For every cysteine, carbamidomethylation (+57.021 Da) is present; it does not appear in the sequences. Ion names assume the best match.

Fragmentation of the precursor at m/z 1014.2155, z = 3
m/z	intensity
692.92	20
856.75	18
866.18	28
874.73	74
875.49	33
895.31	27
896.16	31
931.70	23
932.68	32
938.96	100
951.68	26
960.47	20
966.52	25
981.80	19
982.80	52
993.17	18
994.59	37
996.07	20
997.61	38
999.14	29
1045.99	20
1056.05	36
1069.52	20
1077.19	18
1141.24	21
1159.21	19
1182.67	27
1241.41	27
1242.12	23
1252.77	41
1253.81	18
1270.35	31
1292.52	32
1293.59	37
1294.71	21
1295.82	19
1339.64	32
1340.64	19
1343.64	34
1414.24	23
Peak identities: 874.73 (y17++), 895.31 (b16++), 896.16 (y25+++), 931.70 (y9), 938.96 (y26+++), 982.80 (y19++), 1056.05 (b19++), 1141.24 (y22++), 1242.12 (b23++), 1252.77 (y12), 1253.81 (y12 M+1), 1293.59 (b11), 1294.71 (b11 M+1), 1339.64 (y13), 1340.64 (y13 M+1), 1343.64 (y25++)
Shortlist:
  VKKFEQGFITDPVVLSPSHTVGDVLEAK [90%]
Calculated monoisotopic mass: 3039.6281 Da
Precursor mass error: -1.1 ppm
Backbone bonds with an ion: 9 of 27
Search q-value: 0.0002
Protein: Inosine-5'-monophosphate dehydrogenase 1 (Impdh1, D3ZLZ7)
Residues: 107-134

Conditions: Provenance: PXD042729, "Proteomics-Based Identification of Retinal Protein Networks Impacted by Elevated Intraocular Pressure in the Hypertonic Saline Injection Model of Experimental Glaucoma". The sample was obtained from Rattus norvegicus. Retinal protein extraction, reduction, alkylation and trypsin digestion; nanoLC on a 15 cm EASY-Spray PepMap C18 column with a 2 h gradient; data-dependent CID MS/MS on an LTQ Orbitrap Velos Pro; two technical repeats per sample. Conditions of this sample: strain: Brown Norway; material: retina. Proteins were subjected to digestion with trypsin. Recorded on LTQ Orbitrap Velos. MS2 resolution: low (0.5 m/z tolerance).